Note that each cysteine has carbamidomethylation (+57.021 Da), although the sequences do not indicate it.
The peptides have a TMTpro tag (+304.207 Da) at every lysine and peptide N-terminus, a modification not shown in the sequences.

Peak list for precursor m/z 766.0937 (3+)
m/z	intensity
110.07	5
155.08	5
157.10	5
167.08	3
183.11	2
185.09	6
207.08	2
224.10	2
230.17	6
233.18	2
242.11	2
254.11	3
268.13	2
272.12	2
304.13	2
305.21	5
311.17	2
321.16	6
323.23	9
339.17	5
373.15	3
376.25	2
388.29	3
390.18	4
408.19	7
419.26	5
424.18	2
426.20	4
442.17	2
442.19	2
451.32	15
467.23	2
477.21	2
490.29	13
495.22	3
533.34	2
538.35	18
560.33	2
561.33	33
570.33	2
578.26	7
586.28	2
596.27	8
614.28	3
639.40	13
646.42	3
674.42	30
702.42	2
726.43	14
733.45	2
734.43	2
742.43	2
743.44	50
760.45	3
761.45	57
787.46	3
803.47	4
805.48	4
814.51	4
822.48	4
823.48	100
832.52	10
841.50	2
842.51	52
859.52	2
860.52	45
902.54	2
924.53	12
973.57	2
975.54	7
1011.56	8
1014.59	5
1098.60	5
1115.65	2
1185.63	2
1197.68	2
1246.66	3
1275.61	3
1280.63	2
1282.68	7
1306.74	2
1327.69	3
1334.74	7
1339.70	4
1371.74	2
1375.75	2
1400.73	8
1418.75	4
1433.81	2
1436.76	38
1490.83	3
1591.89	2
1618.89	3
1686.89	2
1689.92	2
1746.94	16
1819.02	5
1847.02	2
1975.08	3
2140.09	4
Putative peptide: NAAISVPGPSSSTPSTSK
P(correct): 0.99
Mods: only the fixed ones | Calculated mass: 2295.2567 Da | Error: +1.1 ppm | Explained intensity: 74% | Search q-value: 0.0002
Marked peaks:
m/z 823.48: y5
m/z 761.45: b5
m/z 842.51: b6-H2O
m/z 743.44: b5-H2O
m/z 860.52: b6
m/z 1436.76: y12
m/z 561.33: b3
m/z 674.42: b4
m/z 538.35: y2
m/z 451.32: y1
m/z 726.43: y4
m/z 639.40: y3
m/z 490.29: b2
m/z 924.53: y6
m/z 832.52: a6
m/z 1011.56: y7
m/z 1282.68: y10
m/z 185.09: int(PS)
m/z 1014.59: b8
m/z 155.08: int(PG)
m/z 1098.60: y8
m/z 305.21: cleaved tag
m/z 339.17: int(PGPS)
m/z 419.26: b1
m/z 157.10: int(PS-CO)
m/z 1339.70: y11
m/z 805.48: y5-H2O
m/z 426.20: int(PGPSS)
m/z 1418.75: y12-H2O
m/z 646.42: a4
m/z 167.08: int(PS-H2O)
m/z 254.11: int(PSS-H2O)
m/z 533.34: a3
m/z 733.45: a5
m/z 1185.63: y9
m/z 224.10: int(GPS-H2O)
m/z 272.12: int(PSS)
m/z 242.11: int(GPS)

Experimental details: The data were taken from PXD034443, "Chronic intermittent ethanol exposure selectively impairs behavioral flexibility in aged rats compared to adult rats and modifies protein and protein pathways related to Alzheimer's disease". Sample source (organism): Rattus norvegicus. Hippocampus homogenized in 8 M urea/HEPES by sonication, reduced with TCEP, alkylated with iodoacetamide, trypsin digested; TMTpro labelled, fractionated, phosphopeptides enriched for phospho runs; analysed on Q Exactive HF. Digestion was done with trypsin. The data come from Q Exactive HF.